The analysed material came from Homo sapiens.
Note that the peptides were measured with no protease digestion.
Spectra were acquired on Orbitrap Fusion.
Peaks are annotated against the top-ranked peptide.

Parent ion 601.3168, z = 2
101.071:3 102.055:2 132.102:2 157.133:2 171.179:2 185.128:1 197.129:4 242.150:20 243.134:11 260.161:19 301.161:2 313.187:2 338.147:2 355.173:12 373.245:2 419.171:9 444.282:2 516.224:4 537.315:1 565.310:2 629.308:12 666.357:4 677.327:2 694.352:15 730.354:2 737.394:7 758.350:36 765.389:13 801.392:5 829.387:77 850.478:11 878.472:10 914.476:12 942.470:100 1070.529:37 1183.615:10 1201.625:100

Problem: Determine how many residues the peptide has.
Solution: 10 residues.

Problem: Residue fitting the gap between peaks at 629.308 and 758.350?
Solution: The separation is 129.042, consistent with glutamate (E) at residue mass 129.043.

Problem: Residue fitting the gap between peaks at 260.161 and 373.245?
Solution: A residue mass of 113.084, that of leucine or isoleucine (L/I), matches the observed gap of 113.084.

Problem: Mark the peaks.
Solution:
m/z 132.10: y1 +L
m/z 260.16: y2 +Q
m/z 373.25: y3 +I
m/z 444.28: y4 +A
m/z 419.17: b3 +RM[+15.9949]D
m/z 516.22: b4 +P
m/z 629.31: b5 +L
m/z 758.35: b6 +E
m/z 829.39: b7 +A
m/z 942.47: b8 +I
m/z 1070.53: b9 +Q
m/z 242.15: y2-H2O
m/z 243.13: y2-NH3
m/z 355.17: b3-CH4SO
m/z 565.31: b5-CH4SO
m/z 694.35: b6-CH4SO
m/z 765.39: b7-CH4SO
m/z 878.47: b8-CH4SO
m/z 730.35: a6
m/z 801.39: a7
m/z 914.48: a8
m/z 1201.63: parent
m/z 157.13: int. AI-CO
m/z 185.13: int. AI
m/z 313.19: int. AIQ
m/z 101.07: imm. Q
m/z 102.06: imm. E

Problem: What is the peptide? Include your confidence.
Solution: RM[+15.9949]DPLEAIQL
Reliability: very high
Could also be: none in contention

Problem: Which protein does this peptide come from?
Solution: Testis-specific Y-encoded-like protein 1 (TSPYL1, Q9H0U9), residues 228 to 237.

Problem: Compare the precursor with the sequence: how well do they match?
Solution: With a calculated m/z of 601.3159, the error comes to +1.5 ppm.

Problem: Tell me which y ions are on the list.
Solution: y1, y2, y3 and y4.